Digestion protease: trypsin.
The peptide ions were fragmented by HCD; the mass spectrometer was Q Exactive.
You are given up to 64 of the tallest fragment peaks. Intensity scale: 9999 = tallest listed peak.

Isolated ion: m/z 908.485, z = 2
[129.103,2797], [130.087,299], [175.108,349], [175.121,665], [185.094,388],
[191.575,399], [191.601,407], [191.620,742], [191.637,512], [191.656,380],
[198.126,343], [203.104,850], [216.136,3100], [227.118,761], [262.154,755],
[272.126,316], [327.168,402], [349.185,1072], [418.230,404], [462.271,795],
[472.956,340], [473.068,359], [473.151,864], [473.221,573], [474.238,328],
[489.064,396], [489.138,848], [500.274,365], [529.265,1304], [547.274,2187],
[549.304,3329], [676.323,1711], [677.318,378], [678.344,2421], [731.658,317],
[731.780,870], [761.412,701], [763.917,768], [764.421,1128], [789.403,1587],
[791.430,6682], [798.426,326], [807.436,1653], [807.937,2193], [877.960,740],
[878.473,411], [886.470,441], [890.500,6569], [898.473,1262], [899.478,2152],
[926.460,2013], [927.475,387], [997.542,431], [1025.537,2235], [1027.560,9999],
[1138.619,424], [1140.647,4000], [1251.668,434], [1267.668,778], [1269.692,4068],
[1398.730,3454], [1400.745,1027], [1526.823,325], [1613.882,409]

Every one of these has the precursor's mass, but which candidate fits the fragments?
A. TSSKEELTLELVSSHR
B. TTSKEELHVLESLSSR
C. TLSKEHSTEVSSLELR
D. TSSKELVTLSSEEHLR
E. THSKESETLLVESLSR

B
b and y ions that find a matching peak: 1 for A, 25 for B, 1 for C, 1 for D and 3 for E.

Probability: 99%
Labelled peaks: 1027.560 is y9; 791.430 is y7; 890.500 is y8; 1269.692 is y11; 1140.647 is y10; 1398.730 is y12; 549.304 is y5; 216.136 is internal SK; 678.344 is y6; 1025.537 is b9; 807.937 is y14 2+ 13C; 547.274 is b5; 899.478 is precursor-H2O 2+; 926.460 is b8; 676.323 is b6; 807.436 is y14 2+; 789.403 is b7; 529.265 is b5-H2O; 898.473 is a8; 764.421 is y13 2+ 13C; 349.185 is y3; 203.104 is b2; 462.271 is y4; 1267.668 is b11; 763.917 is y13 2+; 262.154 is y2; 761.412 is a7; 175.121 is y1; 1251.668 is y11-H2O; 997.542 is a9; 1138.619 is b10; 1613.882 is y14; 418.230 is b4; 185.094 is b2-H2O; 500.274 is internal KEEL; 175.108 is a2; 198.126 is internal SK-H2O; 798.426 is y14-H2O 2+; 1526.823 is y13; 272.126 is b3-H2O